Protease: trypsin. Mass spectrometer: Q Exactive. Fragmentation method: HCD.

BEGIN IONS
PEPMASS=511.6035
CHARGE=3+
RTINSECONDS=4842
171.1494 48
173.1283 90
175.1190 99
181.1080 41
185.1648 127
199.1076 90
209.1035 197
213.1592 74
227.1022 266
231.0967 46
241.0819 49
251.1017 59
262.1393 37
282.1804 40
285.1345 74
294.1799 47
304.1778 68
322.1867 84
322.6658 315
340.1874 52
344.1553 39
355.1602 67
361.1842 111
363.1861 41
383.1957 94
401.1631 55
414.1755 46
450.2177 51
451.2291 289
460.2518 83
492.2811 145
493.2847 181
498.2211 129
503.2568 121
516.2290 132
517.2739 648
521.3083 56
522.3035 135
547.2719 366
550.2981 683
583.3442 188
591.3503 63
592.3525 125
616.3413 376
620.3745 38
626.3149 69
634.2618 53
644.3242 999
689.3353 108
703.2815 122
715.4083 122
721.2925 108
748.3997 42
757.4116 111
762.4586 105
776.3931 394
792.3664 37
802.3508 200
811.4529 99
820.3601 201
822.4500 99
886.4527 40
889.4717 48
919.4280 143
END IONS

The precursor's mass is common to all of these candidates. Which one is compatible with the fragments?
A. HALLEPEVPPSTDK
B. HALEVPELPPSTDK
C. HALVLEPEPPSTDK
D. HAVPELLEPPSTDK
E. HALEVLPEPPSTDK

B: HALEVPELPPSTDK. Matched b and y ions: 9 for A, 14 for B, 9 for C, 9 for D and 11 for E.

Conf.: 0.99
Annotated peaks: 181.1080 -> a2, 199.1076 -> internal-PE-CO, 209.1035 -> b2, 227.1022 -> internal-PE, 262.1393 -> y2, 304.1778 -> b3-H2O, 322.1867 -> b3, 322.6658 -> y6 2+, 340.1874 -> internal-PEL, 363.1861 -> y3, 401.1631 -> internal-PSTD, 450.2177 -> y4, 451.2291 -> b4, 498.2211 -> internal-PPSTD, 522.3035 -> a5, 547.2719 -> y5, 550.2981 -> b5, 626.3149 -> y6-H2O, 644.3242 -> y6, 748.3997 -> a7, 757.4116 -> y7, 776.3931 -> b7, 886.4527 -> y8, 889.4717 -> b8